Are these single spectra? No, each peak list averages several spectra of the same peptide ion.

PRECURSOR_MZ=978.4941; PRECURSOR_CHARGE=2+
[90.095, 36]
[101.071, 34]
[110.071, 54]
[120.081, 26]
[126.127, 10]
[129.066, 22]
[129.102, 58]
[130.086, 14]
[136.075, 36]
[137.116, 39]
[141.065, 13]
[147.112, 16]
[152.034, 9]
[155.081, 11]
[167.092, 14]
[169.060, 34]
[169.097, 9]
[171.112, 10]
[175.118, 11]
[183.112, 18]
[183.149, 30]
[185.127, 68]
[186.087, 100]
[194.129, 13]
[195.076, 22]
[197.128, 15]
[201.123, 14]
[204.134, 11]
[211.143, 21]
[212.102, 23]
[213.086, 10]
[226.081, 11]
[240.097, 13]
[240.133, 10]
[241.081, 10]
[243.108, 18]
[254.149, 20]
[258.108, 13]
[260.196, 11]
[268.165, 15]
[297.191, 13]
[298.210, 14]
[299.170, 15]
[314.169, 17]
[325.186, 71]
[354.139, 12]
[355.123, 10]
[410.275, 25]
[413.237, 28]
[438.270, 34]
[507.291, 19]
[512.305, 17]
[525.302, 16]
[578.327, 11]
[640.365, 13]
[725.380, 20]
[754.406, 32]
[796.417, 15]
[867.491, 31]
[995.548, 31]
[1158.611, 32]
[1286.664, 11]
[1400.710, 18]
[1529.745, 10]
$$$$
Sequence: GQIQENQYQLNQVVER[Label:13C(6)15N(4)] 99%
Formula: C76[13C]6H132N22[15N]4O29
Taxon: Escherichia coli
Matched peaks: b2 186.087, y1 185.127, immonium Y 136.075, b2-NH3 169.060, immonium Q 101.071, y9 1158.611, y6 754.406, y7 867.491, y8 995.548, y3 413.237, y11 1400.710, y2 314.169, y4 512.305, b3 299.170, y5 640.365, y10 1286.664, y12 1529.745

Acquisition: Sample species: Escherichia coli. Fragmentation technique: HCD.